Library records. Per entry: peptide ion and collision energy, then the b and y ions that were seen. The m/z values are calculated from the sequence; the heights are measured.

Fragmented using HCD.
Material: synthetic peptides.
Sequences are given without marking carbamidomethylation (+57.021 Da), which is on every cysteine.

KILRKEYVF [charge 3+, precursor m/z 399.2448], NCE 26
166.086	100	y1
242.186	1	b2
265.155	4	y2
384.758	2	b6^2
466.290	19	b7^2
477.774	8	y7^2
515.824	76	b8^2
534.316	24	y8^2
639.466	1	b5
768.509	2	b6
931.572	3	b7

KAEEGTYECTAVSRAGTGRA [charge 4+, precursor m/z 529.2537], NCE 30
200.139	2	b2
329.182	2	b3
344.696	1	y7^2
388.212	19	y8^2
390.182	4	b7^2
402.872	9	y12^3
437.746	49	y9^2
445.886	2	y13^3
454.703	5	b8^2
458.225	5	b4
473.265	66	y10^2
500.240	5	y14^3
515.246	6	b5
523.789	92	y11^2
532.284	2	y6
603.804	100	y12^2
616.294	34	b6
668.325	36	y13^2
749.857	6	y14^2
779.357	25	b7
908.400	12	b8
1068.430	2	b9

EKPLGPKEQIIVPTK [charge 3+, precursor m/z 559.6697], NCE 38
147.113	19	y1
248.160	19	y2
258.145	7	b2
311.682	1	b6^2
345.213	100	y3
355.198	1	b3
444.282	15	y4
468.282	2	b4
504.280	1	b9^2
525.303	2	b5
528.327	1	y9^2
557.366	6	y5
560.822	1	b10^2
576.853	4	y10^2
605.364	12	y11^2
617.364	1	b11^2
622.356	3	b6
661.906	6	y12^2
666.898	1	b12^2
670.450	4	y6
710.432	13	y13^2
798.508	2	y7
927.551	3	y8
1007.552	1	b9
1055.646	1	y9
1120.636	1	b10
1152.699	1	y10
1209.720	2	y11
1322.804	1	y12

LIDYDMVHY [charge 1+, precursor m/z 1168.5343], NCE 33
227.175	7	b2
319.140	100	y2
342.202	15	b3
418.208	14	y3
505.266	2	b4
549.249	9	y4
620.293	25	b5
664.276	5	y5
751.333	12	b6
827.339	8	y6
850.401	5	b7
942.366	6	y7
987.460	13	b8
1055.450	1	y8

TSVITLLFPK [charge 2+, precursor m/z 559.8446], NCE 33
147.113	16	y1
189.087	56	b2
244.166	82	y2
288.155	28	b3
359.729	1	y6^2
391.234	48	y3
401.239	5	b4
416.271	3	y7^2
465.805	1	y8^2
502.287	2	b5
504.318	18	y4
615.371	2	b6
617.402	21	y5
718.450	100	y6
728.455	1	b7
831.534	92	y7
930.602	39	y8
1017.634	7	y9

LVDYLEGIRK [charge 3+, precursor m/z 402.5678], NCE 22
147.113	1	y1
208.653	1	y3^2
213.160	10	b2
237.163	2	y4^2
301.685	1	y5^2
303.214	1	y2
328.187	1	b3
358.227	4	y6^2
416.298	1	y3
439.758	11	y7^2
473.319	8	y4
491.250	1	b4
497.272	100	y8^2
546.806	45	y9^2
602.362	8	y5
715.446	5	y6
878.509	1	y7
993.536	1	y8